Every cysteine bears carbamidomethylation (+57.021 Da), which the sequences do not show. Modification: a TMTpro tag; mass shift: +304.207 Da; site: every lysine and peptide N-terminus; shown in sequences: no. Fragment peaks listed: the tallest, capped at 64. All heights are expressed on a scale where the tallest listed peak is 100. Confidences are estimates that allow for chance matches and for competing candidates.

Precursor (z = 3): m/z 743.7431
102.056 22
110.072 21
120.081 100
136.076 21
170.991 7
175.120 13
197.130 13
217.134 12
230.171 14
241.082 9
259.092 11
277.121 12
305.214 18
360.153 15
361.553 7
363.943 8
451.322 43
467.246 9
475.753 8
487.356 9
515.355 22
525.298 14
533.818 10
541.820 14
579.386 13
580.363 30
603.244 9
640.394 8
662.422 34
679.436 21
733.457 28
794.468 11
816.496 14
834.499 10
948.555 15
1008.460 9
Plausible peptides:
  PLFATNPFDQDVEK	confident, 99%
PTMs: only the fixed ones
Elemental formula: C90[13C]14H159N19[15N]4O30
Calculated monoisotopic mass: 2228.1974 Da
Precursor mass error: +4.5 ppm
Explained intensity: 61%
Bonds covered: 9 of 13
Observed mass: 2228.207 Da
Peak annotations:
| m/z | ion |
|---|---|
| 102.056 | imm(E) |
| 120.081 | imm(F) |
| 305.214 | tag ion |
| 451.322 | y1 |
| 487.356 | a2 |
| 515.355 | b2 |
| 580.363 | y2 |
| 603.244 | int PFDQD |
| 662.422 | b3 |
| 679.436 | y3 |
| 733.457 | b4 |
| 794.468 | y4 |
| 816.496 | b5-H2O |
| 834.499 | b5 |
| 948.555 | b6 |

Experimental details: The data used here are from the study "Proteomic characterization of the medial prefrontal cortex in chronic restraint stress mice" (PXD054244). Sampled organism(s): Mus musculus. Recorded for this sample: material: medial prefrontal cortex. Protease used: trypsin. Acquired on Orbitrap Fusion Lumos.